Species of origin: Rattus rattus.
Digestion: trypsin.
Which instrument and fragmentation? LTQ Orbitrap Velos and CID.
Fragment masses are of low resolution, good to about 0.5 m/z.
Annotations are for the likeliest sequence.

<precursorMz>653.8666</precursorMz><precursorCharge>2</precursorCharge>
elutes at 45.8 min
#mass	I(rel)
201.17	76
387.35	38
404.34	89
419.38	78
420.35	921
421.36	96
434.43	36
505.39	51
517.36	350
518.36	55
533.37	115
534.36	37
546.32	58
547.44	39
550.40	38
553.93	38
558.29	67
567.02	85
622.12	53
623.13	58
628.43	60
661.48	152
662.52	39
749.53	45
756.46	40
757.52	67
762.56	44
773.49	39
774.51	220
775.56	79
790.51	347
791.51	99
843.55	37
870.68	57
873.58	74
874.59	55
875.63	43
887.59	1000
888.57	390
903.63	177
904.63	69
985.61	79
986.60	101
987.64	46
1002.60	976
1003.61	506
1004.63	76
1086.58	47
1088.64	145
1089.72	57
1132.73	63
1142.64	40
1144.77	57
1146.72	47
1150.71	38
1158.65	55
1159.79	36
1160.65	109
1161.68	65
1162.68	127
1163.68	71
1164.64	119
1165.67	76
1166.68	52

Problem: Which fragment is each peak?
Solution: y(3)-NH3 (387.35); y(3) (404.34); b(1) (420.35); b(1) 13C (421.36); a(2) (505.39); y(4) (517.36); y(4) 13C (518.36); b(2) (533.37); b(2) 13C (534.36); y(5)-H2O (628.43); b(3) (661.48); b(3) 13C (662.52); y(6)-H2O (756.46); y(6)-NH3 (757.52); a(4) (762.56); b(4)-NH3 (773.49); y(6) (774.51); y(6) 13C (775.56); b(4) (790.51); b(4) 13C (791.51); y(7) (887.59); y(7) 13C (888.57); b(5) (903.63); b(5) 13C (904.63); b(6)-H2O (986.60); b(6) (1004.63); b(7) (1132.73)

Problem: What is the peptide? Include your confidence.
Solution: (+304.21)-DLQEITQR - very high, 99%

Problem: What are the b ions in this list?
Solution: b1, b2, b3, b4, b5, b6 and b7.

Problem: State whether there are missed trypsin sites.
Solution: Zero missed sites.